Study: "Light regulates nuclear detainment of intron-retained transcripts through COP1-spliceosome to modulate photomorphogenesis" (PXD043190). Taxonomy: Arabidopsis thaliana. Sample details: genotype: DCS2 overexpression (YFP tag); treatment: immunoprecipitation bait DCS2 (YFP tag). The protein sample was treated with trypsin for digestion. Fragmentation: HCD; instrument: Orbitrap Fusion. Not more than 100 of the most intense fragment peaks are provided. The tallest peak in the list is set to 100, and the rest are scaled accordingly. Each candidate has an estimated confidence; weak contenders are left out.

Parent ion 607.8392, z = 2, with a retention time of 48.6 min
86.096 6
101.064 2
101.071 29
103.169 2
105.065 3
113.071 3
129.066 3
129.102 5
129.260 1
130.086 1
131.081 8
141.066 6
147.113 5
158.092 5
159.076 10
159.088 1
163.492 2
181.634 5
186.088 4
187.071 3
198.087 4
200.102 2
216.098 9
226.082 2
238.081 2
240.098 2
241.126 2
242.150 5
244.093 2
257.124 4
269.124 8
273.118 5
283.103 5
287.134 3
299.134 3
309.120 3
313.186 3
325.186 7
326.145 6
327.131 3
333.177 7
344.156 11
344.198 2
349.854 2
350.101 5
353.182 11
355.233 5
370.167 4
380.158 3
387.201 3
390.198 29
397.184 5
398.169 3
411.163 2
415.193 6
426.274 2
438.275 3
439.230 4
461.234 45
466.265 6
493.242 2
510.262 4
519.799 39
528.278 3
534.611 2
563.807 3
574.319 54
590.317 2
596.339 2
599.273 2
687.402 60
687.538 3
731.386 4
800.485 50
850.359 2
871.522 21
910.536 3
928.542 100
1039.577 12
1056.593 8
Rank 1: ASQGALLLAGGEK
Match probability: 0.99
Molecular formula: C52H91N15O18 | Matched intensity: 84% | Bonds covered: 10 of 12 | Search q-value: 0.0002 | Peptide ends: one end was not made by the enzyme | Order not fixed by the main ion series: A1-S2, G11-E12
Peak labels: imm. L/I at 86.096; imm. Q at 101.071; int GA at 129.066; y1-H2O at 129.102; y1-NH3 at 130.086; a2 at 131.081; b2-H2O at 141.066; y1 at 147.113; int QG-CO at 158.092; b2 at 159.076; int QG at 186.088; int GE at 187.071; int SQ-H2O at 198.087; int SQ at 216.098; int GGE-H2O at 226.082; int GAL at 242.150; int GGE at 244.093; int QGA at 257.124; b3-H2O at 269.124; int SQG at 273.118; b3 at 287.134; b4-H2O at 326.145; b4-NH3 at 327.131; y3 at 333.177; b4 at 344.156; int GALL at 355.233; a5 at 387.201; y4 at 390.198; b5-H2O at 397.184; b5-NH3 at 398.169; b5 at 415.193; y5 at 461.234; b6-H2O at 510.262; y11-H2O 2+ at 519.799; b6 at 528.278; y12-NH3 2+ at 563.807; y6 at 574.319; y7 at 687.402; y8 at 800.485; y9 at 871.522; y10-H2O at 910.536; y10 at 928.542; y11-NH3 at 1039.577; y11 at 1056.593